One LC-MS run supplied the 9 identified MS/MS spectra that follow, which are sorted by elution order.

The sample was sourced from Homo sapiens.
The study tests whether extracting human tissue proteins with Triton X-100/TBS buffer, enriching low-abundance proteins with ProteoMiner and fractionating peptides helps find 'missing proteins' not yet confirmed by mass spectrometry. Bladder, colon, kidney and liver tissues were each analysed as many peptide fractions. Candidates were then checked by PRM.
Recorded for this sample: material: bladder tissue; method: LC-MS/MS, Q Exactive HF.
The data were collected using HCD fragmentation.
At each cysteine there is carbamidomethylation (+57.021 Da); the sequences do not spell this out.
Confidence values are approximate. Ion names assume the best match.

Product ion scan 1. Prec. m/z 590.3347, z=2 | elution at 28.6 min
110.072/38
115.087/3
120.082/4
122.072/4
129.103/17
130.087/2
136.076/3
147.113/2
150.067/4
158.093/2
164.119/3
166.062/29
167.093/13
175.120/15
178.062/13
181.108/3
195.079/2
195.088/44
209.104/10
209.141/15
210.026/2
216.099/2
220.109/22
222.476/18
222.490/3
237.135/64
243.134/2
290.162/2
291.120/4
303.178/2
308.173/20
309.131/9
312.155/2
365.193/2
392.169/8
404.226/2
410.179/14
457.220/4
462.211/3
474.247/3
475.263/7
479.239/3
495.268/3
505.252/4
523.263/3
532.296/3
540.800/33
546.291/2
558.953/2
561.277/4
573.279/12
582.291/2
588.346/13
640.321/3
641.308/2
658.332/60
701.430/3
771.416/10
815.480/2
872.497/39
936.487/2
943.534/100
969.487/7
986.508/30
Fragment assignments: 110.072 -> imm H; 158.093 -> y1-NH3+; 175.120 -> y1+; 181.108 -> int(HA-CO); 209.104 -> int(HA); 209.141 -> a2+; 237.135 -> b2+; 290.162 -> b3-H2O+; 303.178 -> y2+; 308.173 -> b3+; 365.193 -> b4+; 404.226 -> y3+; 462.211 -> b5-NH3+; 475.263 -> y4+; 479.239 -> b5+; 540.800 -> y10++; 588.346 -> y5+; 701.430 -> y6+; 815.480 -> y7+; 872.497 -> y8+; 943.534 -> y9+
Top candidate: VHAGNIIATQR (99%)

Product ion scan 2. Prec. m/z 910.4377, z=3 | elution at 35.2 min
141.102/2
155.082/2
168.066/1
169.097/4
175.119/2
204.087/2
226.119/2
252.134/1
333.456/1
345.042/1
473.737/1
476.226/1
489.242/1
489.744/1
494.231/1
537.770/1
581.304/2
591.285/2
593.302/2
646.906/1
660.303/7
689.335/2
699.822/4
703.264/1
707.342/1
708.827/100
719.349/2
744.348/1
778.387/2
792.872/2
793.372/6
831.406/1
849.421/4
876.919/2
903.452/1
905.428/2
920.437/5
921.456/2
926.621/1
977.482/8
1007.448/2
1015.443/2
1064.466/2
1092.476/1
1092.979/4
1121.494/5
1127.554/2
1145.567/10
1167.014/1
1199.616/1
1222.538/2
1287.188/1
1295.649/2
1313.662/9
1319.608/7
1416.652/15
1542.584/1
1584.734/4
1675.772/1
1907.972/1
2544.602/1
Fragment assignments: 141.102 -> int(PA-CO); 155.082 -> int(GP); 169.097 -> int(PA); 175.119 -> y1+; 226.119 -> int(PGA); 252.134 -> int(PGP); 476.226 -> b7-H2O+; 494.231 -> b7+; 591.285 -> y7+; 660.303 -> y17++; 689.335 -> b10-H2O+; 699.822 -> y18-H2O++; 707.342 -> b10+; 708.827 -> y18++; 719.349 -> y9+; 744.348 -> y19++; 778.387 -> b11+; 792.872 -> y20++; 831.406 -> b12-H2O+; 849.421 -> b12+; 876.919 -> y22++; 905.428 -> y23++; 977.482 -> b14+; 1007.448 -> y13+; 1064.466 -> y14+; 1121.494 -> y15+; 1127.554 -> b16-H2O+; 1145.567 -> b16+; 1222.538 -> y16+; 1295.649 -> b18-H2O+; 1313.662 -> b18+; 1319.608 -> y17+; 1416.652 -> y18+; 1584.734 -> y20+
Top candidate: GGPGPGAGGVAAAGPAPAPPTGGSGGSGAGGSGSAR (90%)

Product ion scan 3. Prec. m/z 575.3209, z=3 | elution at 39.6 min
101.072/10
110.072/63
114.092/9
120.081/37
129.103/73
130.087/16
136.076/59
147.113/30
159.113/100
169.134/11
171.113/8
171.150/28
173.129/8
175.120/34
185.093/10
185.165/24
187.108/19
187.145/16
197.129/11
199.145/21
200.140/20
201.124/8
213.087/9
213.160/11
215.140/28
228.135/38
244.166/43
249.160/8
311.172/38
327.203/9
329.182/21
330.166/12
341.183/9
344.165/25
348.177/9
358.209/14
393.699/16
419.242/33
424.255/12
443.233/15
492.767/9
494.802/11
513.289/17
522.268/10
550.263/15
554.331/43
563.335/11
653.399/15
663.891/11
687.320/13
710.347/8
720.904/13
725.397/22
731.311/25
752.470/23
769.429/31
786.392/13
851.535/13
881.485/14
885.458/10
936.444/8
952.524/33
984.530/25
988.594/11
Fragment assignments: 110.072 -> imm H; 129.103 -> y1-H2O+; 130.087 -> y1-NH3+; 147.113 -> y1+; 159.113 -> a2+; 187.108 -> b2+; 244.166 -> y2+; 311.172 -> int(PVN); 327.203 -> y6++; 341.183 -> y3-NH3+; 358.209 -> y3+; 494.802 -> y9++; 513.289 -> y14+++; 550.263 -> int(PDTVH); 554.331 -> y5+; 563.335 -> y10++; 653.399 -> y6+; 687.320 -> int(PDTVHH); 720.904 -> y13++; 752.470 -> y7+; 769.429 -> y14++; 851.535 -> y8+; 988.594 -> y9+
Top candidate: SVPDTVHHVVVPVNPK (99%)

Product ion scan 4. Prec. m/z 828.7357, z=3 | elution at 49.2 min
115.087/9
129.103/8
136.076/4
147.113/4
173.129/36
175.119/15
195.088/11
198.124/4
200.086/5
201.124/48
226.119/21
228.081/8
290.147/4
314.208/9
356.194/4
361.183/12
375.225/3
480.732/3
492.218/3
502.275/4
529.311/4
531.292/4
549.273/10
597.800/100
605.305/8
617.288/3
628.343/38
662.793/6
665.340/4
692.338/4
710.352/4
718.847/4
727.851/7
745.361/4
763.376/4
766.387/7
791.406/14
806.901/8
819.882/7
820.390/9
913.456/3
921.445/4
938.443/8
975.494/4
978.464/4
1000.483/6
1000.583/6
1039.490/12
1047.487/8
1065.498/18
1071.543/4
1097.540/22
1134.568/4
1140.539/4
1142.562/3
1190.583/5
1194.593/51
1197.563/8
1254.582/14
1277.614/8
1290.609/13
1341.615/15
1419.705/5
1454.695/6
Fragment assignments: 136.076 -> imm Y; 173.129 -> int(LS-CO); 175.119 -> y1+; 195.088 -> b2+; 198.124 -> int(PQ-CO); 201.124 -> int(LS); 226.119 -> int(PQ); 480.732 -> b11-H2O++; 492.218 -> b5+; 502.275 -> y4+; 549.273 -> y9++; 597.800 -> y10++; 605.305 -> b6+; 665.340 -> y5+; 692.338 -> b7+; 710.352 -> y12++; 745.361 -> b8-H2O+; 763.376 -> b8+; 766.387 -> y6+; 820.390 -> b9+; 913.456 -> y7+; 921.445 -> b10+; 978.464 -> b11+; 1000.483 -> y8+; 1047.487 -> b12-H2O+; 1065.498 -> b12+; 1097.540 -> y9+; 1194.593 -> y10+; 1290.609 -> b14+; 1419.705 -> y12+
Top candidate: GHPEALSAGTGSPQPPSFTYAQQR (99%)

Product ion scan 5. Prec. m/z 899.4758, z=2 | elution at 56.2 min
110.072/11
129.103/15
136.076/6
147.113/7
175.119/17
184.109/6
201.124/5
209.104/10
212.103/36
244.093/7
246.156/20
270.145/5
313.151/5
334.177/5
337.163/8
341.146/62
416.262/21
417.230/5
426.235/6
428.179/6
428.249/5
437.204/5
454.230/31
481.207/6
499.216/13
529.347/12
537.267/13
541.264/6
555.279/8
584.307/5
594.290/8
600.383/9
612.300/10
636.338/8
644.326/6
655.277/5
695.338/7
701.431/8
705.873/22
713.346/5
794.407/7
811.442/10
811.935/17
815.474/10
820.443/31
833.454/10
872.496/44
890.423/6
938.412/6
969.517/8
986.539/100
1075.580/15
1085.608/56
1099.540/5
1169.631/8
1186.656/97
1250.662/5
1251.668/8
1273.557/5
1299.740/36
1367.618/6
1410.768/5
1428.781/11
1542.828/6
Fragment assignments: 175.119 -> y1+; 184.109 -> int(PN-CO); 201.124 -> int(TV); 212.103 -> int(PN); 244.093 -> int(NE); 246.156 -> y2+; 341.146 -> int(PNE); 416.262 -> y4+; 428.179 -> int(SPNE); 428.249 -> int(LTVN); 454.230 -> int(PNEL); 481.207 -> b5-H2O+; 499.216 -> b5+; 529.347 -> y5+; 555.279 -> int(PNELT); 584.307 -> a6+; 594.290 -> b6-H2O+; 600.383 -> y6+; 612.300 -> b6+; 695.338 -> b7-H2O+; 701.431 -> y7+; 713.346 -> b7+; 794.407 -> b8-H2O+; 811.442 -> y16-H2O++; 811.935 -> y16-NH3++; 815.474 -> y8+; 820.443 -> y16++; 872.496 -> y9+; 969.517 -> y10-NH3+; 986.539 -> y10+; 1085.608 -> y11+; 1169.631 -> y12-NH3+; 1186.656 -> y12+; 1299.740 -> y13+; 1410.768 -> y14-H2O+; 1428.781 -> y14+; 1542.828 -> y15+
Top candidate: ASPNELTVNGNTALGIAR (99%)

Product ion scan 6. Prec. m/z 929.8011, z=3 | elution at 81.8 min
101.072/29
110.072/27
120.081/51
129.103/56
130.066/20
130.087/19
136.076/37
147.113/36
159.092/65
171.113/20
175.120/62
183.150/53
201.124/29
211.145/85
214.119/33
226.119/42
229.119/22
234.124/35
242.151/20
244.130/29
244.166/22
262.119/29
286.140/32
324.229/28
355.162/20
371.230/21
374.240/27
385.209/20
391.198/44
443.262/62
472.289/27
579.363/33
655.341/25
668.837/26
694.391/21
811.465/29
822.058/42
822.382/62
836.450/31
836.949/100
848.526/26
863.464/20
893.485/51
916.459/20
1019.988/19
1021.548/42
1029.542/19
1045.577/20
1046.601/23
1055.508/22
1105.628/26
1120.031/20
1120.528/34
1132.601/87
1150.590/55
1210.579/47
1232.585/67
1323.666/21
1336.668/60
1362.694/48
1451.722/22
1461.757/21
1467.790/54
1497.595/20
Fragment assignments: 101.072 -> imm Q; 136.076 -> imm Y; 159.092 -> imm W; 175.120 -> y1+; 183.150 -> a2+; 211.145 -> b2+; 324.229 -> b3+; 355.162 -> int(PQE); 579.363 -> y4+; 668.837 -> y10++; 694.391 -> y5+; 822.058 -> y21+++; 863.464 -> b9+; 893.485 -> y7+; 1019.988 -> y17++; 1021.548 -> y8+; 1055.508 -> y18++; 1120.031 -> y19++; 1120.528 -> y19++ 13C; 1150.590 -> y9+; 1210.579 -> b12+; 1232.585 -> y21++; 1323.666 -> b13+; 1336.668 -> y10+; 1451.722 -> b14+
Top candidate: LPLPQEAGGMSELQWEQAQDYLKR (99%)

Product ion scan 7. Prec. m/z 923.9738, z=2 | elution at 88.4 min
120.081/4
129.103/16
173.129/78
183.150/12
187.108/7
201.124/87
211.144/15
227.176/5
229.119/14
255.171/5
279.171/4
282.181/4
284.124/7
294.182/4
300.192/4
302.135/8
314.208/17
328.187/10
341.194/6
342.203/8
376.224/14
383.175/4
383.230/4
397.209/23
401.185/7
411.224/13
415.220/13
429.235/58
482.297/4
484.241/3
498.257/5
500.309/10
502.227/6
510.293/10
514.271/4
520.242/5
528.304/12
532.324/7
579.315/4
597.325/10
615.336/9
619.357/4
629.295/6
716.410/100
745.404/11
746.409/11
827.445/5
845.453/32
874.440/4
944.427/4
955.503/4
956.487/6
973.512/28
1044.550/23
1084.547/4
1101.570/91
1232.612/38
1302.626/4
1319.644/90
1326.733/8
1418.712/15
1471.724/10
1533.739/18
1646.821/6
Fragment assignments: 120.081 -> imm F; 173.129 -> a2+; 183.150 -> int(PL-CO); 187.108 -> int(VS); 201.124 -> b2+; 211.144 -> int(PL); 227.176 -> int(IL); 229.119 -> int(LD); 279.171 -> y2+; 284.124 -> int(DVS-H2O); 302.135 -> int(DVS); 314.208 -> b3+; 328.187 -> int(LDV); 341.194 -> int(PSR); 342.203 -> int(ILD); 376.224 -> y3+; 411.224 -> b4-H2O+; 415.220 -> int(LDVS); 429.235 -> b4+; 500.309 -> a5+; 510.293 -> b5-H2O+; 528.304 -> b5+; 532.324 -> y4+; 597.325 -> b6-H2O+; 615.336 -> b6+; 619.357 -> y5+; 716.410 -> y6+; 827.445 -> y7-H2O+; 845.453 -> y7+; 874.440 -> b9+; 955.503 -> y8-H2O+; 956.487 -> y8-NH3+; 973.512 -> y8+; 1044.550 -> y9+; 1084.547 -> y10-NH3+; 1101.570 -> y10+; 1232.612 -> y11+; 1302.626 -> y12-NH3+; 1319.644 -> y12+; 1418.712 -> y13+; 1471.724 -> b14+; 1533.739 -> y14+; 1646.821 -> y15+
Top candidate: SILDVSMGAQEPSRPLF (99%)

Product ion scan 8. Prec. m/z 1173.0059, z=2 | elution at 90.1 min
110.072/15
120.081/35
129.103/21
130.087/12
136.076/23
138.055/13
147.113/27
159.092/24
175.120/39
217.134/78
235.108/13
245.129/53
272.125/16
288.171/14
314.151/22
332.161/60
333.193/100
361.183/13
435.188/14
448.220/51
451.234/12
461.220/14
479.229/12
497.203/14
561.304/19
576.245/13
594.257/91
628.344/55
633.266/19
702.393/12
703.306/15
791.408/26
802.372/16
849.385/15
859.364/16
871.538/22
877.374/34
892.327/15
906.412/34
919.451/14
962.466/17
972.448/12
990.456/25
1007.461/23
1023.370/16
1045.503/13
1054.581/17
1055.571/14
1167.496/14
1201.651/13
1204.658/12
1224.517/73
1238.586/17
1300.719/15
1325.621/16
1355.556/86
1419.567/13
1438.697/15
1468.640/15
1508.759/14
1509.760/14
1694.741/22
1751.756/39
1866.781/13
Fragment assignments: 120.081 -> imm F; 129.103 -> y1-H2O+; 130.087 -> y1-NH3+; 147.113 -> y1+; 159.092 -> imm W; 217.134 -> a2+; 235.108 -> int(FS); 245.129 -> b2+; 314.151 -> b3-H2O+; 332.161 -> b3+; 333.193 -> y2+; 448.220 -> y3+; 451.234 -> a4+; 461.220 -> b4-H2O+; 479.229 -> b4+; 497.203 -> int(FSFD); 561.304 -> y4+; 576.245 -> b5-H2O+; 594.257 -> b5+; 633.266 -> b6-H2O+; 849.385 -> a8+; 859.364 -> b8-H2O+; 877.374 -> b8+; 906.412 -> y7+; 962.466 -> a9+; 972.448 -> b9-H2O+; 990.456 -> b9+; 1007.461 -> y8+; 1167.496 -> y9+; 1224.517 -> y10+; 1355.556 -> y11+; 1468.640 -> y12+; 1694.741 -> y14+; 1751.756 -> y15+; 1866.781 -> y16+
Top candidate: PFSFDGPEIMGCTGCQIDWK (99%)

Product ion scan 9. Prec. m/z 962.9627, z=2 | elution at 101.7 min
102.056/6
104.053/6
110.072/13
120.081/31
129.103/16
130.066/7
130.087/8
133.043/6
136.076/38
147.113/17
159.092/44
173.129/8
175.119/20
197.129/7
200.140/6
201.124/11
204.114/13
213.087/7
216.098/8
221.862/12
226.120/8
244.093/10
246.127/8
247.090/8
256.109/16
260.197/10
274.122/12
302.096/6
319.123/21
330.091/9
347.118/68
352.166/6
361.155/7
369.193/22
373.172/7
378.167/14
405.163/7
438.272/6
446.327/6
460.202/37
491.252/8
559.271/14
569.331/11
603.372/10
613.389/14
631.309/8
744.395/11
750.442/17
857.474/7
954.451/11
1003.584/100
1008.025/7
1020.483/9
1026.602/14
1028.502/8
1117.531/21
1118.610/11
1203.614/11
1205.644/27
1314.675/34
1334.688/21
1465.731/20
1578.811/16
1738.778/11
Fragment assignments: 102.056 -> imm E; 104.053 -> imm M; 120.081 -> imm F; 129.103 -> y1-H2O+; 130.087 -> y1-NH3+; 133.043 -> imm C(cam); 147.113 -> y1+; 159.092 -> imm W; 213.087 -> int(DP); 246.127 -> int(CL-CO); 260.197 -> y2+; 274.122 -> int(CL); 319.123 -> a2+; 347.118 -> b2+; 378.167 -> int(FTE); 405.163 -> int(CLM); 460.202 -> b3+; 491.252 -> int(FTEL); 603.372 -> y5+; 631.309 -> int(PGVFTE); 750.442 -> y6+; 954.451 -> precursor-NH3++; 1003.584 -> y9+; 1118.610 -> y10+; 1205.644 -> y11+; 1334.688 -> y12+; 1465.731 -> y13+; 1578.811 -> y14+
Top candidate: WCLMESDPGVFTELIK (99%)